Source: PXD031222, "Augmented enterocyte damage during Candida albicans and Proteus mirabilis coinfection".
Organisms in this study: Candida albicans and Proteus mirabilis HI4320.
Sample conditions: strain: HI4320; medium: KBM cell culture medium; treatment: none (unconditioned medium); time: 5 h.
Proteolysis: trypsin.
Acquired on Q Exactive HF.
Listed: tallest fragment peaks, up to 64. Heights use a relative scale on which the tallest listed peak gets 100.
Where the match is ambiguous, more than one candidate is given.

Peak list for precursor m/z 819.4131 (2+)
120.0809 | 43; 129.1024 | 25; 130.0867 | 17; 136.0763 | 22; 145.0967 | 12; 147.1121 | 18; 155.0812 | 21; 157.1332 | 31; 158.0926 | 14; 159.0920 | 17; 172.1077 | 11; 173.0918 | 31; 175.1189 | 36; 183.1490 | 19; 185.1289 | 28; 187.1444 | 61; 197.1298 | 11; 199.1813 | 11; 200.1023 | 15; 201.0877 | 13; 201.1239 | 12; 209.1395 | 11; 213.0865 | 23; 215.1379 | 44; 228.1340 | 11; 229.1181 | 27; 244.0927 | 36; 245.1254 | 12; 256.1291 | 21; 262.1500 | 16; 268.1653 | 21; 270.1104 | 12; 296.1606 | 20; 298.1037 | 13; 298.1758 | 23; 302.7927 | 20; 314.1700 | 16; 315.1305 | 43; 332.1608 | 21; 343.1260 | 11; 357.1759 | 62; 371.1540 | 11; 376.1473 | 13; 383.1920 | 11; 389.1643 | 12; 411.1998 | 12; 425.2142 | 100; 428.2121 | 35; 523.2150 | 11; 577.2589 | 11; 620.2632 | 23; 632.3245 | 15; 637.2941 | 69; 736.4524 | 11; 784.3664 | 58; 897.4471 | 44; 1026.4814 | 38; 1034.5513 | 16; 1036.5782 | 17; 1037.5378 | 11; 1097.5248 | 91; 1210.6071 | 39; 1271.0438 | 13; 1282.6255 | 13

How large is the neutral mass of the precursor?
Multiplying (m/z − 1.00728) by 2 gives a neutral mass of 1636.812 Da.

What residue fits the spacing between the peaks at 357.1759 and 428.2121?
Observed 71.0362, residue mass 71.0371, matched to alanine (A).

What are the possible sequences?
LDQALAELFPDYSR
ID confidence: confident, 99%

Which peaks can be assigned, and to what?
425.2142 -> y3, 1097.5248 -> y9, 637.2941 -> y5, 357.1759 -> b3, 784.3664 -> y6, 897.4471 -> y7, 315.1305 -> internal-DQA, 120.0809 -> immonium F, 1210.6071 -> y10, 1026.4814 -> y8, 175.1189 -> y1, 244.0927 -> internal-DQ, 428.2121 -> b4, 157.1332 -> internal-AL-CO, 173.0918 -> internal-AE-CO, 185.1289 -> internal-AL, 229.1181 -> b2, 213.0865 -> internal-PD, 620.2632 -> y5-NH3, 136.0763 -> immonium Y, 296.1606 -> internal-LAE-H2O, 314.1700 -> internal-LAE, 262.1500 -> y2, 632.3245 -> y11-H2O 2+, 200.1023 -> internal-QA, 158.0926 -> y1-NH3, 201.0877 -> internal-AE, 376.1473 -> internal-PDY, 245.1254 -> y2-NH3, 201.1239 -> a2, 523.2150 -> y4-NH3, 172.1077 -> internal-QA-CO

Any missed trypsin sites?
None.

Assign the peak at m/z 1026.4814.
The signal at m/z 1026.4814 is annotated y8: the last 8 residues (ELFPDYSR), charge 1+.